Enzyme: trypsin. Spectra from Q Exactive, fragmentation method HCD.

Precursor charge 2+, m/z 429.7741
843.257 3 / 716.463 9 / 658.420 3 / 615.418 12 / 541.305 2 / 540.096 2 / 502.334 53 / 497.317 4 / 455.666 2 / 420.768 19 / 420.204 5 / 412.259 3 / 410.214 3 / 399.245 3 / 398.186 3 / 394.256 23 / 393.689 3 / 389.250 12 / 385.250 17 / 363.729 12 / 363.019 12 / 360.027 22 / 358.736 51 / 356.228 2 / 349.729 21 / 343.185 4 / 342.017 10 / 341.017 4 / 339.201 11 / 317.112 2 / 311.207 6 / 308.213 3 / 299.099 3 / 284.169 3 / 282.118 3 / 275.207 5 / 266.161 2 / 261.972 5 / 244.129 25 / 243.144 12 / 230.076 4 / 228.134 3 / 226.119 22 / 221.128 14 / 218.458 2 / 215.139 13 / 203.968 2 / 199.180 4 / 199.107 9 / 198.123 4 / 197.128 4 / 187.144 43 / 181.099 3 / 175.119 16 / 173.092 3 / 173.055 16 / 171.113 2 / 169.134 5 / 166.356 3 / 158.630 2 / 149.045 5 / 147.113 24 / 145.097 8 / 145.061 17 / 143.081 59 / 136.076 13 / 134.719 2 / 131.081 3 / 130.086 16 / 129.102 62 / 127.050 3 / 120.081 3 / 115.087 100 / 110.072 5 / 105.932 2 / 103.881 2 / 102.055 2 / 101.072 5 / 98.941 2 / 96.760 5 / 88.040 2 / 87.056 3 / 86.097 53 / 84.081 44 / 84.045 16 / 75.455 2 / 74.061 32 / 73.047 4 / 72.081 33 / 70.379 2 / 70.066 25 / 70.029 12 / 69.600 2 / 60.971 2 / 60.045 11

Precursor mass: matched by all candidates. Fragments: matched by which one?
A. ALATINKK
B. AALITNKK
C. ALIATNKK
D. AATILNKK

D fits best. A count of matched b and y ions gives 5 for A, 7 for B, 4 for C and 11 for D.

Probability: 99%
Fragment assignments:
- y1, 147.113
- y2, 275.207
- y3, 389.250
- y4, 502.334
- y5, 615.418
- y5(2+), 308.213
- y6, 716.463
- y6(2+), 358.736
- y7(2+), 394.256
- b2, 143.081
- b3, 244.129
- y1-H2O, 129.102
- y1-NH3, 130.086
- y6-H2O(2+), 349.729
- y7-H2O(2+), 385.250
- b3-H2O, 226.119
- b4-H2O, 339.201
- a2, 115.087
- precursor-H2O(2+), 420.768
- internal AT-CO, 145.097
- internal AT, 173.092
- internal TI-CO, 187.144
- internal TI-H2O, 197.128
- internal TI, 215.139
- internal LN, 228.134
- internal NK, 243.144
- internal LNK, 356.228
- immonium T, 74.061
- immonium K-NH3, 84.081
- immonium L/I, 86.097
- immonium N, 87.056